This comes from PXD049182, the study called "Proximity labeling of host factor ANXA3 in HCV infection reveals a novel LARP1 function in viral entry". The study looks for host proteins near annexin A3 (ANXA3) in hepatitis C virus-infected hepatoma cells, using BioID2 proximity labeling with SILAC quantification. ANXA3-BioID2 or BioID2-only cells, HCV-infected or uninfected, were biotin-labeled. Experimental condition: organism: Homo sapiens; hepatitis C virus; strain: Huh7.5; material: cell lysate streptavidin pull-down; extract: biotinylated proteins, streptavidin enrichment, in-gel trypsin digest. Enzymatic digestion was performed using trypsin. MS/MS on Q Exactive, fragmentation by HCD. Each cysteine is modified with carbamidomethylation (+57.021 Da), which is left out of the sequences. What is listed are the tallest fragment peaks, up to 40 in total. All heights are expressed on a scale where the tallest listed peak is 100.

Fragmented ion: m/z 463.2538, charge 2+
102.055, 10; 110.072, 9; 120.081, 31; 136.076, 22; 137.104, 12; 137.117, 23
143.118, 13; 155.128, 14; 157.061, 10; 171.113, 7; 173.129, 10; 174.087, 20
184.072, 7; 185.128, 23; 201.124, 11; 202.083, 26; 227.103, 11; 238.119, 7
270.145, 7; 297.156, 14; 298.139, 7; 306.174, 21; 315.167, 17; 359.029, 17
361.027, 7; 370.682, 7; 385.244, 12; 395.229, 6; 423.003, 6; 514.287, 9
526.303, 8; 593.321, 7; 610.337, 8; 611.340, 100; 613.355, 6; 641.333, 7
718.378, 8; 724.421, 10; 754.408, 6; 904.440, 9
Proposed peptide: NSLPELSR[Label:13C(6)15N(4)], probability 99%
Share of listed intensity explained: 54%; Measured neutral mass: 924.493 Da; Order taken from the database: N1-S2, L6-S7
Assigned peaks:
611.340  y5
202.083  b2
185.128  y1
306.174  y5++
174.087  a2
315.167  b3
297.156  b3-H2O
385.244  y3
227.103  internal PE
201.124  internal SL
724.421  y6
102.055  immonium E
173.129  internal SL-CO
514.287  y4
184.072  b2-H2O
298.139  b3-NH3